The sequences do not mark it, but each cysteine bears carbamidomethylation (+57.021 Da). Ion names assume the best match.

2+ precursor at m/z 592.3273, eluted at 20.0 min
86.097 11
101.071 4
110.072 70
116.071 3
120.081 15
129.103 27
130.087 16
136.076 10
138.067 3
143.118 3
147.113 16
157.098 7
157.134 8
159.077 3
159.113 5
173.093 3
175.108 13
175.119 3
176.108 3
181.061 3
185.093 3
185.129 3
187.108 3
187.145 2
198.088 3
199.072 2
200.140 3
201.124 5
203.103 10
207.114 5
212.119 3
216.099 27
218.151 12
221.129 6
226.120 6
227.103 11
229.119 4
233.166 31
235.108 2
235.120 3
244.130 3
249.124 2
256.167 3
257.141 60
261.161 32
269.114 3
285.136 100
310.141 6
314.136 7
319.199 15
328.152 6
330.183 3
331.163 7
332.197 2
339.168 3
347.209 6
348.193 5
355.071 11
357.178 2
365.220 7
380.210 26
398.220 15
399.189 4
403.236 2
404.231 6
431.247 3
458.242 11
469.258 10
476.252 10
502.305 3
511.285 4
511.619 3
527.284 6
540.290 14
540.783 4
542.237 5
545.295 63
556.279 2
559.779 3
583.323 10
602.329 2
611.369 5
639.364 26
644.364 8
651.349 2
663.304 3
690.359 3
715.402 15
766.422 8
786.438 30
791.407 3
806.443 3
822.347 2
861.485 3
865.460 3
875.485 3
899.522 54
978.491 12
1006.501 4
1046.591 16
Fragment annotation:
* 147.113 = y1 +K
* 218.151 = y2 +A
* 319.199 = y3 +T
* 545.295 = y5 +PE
* 644.364 = y6 +V
* 715.402 = y7 +A
* 786.438 = y8 +A
* 899.522 = y9 +L
* 1046.591 = y10 +F
* 285.136 = b2 +HF
* 398.220 = b3 +L
* 469.258 = b4 +A
* 540.290 = b5 +A
* 639.364 = b6 +V
* 865.460 = b8 +PE
* 129.103 = y1-H2O
* 130.087 = y1-NH3
* 200.140 = y2-H2O
* 201.124 = y2-NH3
* 527.284 = y5-H2O
* 380.210 = b3-H2O
* 257.141 = a2
* 611.369 = a6
* 583.323 = parent-H2O 2+
* 157.134 = int. LA-CO
* 173.093 = int. TA
* 185.129 = int. LA
* 227.103 = int. PE
* 233.166 = int. FL-CO
* 256.167 = int. LAA
* 261.161 = int. FL
* 310.141 = int. PET-H2O
* 328.152 = int. PET
* 332.197 = int. FLA
* 399.189 = int. PETA
* 403.236 = int. FLAA
* 86.097 = imm. L/I
* 110.072 = imm. H
* 120.081 = imm. F
Hits:
#1 HFLAAVPETAK | 99%
Elemental formula: C55H86N14O15
Matched intensity: 72%
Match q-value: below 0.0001
Observed mass: 1182.640 Da
Order not fixed by the main ion series: P7-E8

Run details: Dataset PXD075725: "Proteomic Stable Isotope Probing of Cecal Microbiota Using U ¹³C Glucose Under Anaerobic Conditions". The sample was digested using trypsin. Instrument: Orbitrap Fusion Lumos, HCD.